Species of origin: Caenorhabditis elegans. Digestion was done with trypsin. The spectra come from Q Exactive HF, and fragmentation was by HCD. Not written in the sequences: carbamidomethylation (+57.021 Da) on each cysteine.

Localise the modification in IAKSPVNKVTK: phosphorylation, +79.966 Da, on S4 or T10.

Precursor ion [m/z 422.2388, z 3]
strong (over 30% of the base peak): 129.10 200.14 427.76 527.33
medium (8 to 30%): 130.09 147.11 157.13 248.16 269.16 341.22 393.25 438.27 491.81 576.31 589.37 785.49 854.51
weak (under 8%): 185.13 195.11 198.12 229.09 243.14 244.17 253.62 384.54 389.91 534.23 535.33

The observation of y2 at 248.16, y7++ at 393.25 and y7 at 785.49 is consistent with S4 and inconsistent with T10. S4 is the site: IAKS(+79.97)PVNKVTK.

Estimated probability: 0.99
Labelled peaks: y1-H2O = 129.10, y1-NH3 = 130.09, y1 = 147.11, a2 = 157.13, b2 = 185.13, int AK = 200.14, int NK = 243.14, y2 = 248.16, y10+++ = 384.54, y7++ = 393.25, y8-H3PO4++ = 427.76, y9-H3PO4++ = 491.81, y10-H3PO4++ = 527.33, y10++ = 576.31, y5 = 589.37, y7 = 785.49, y8-H3PO4 = 854.51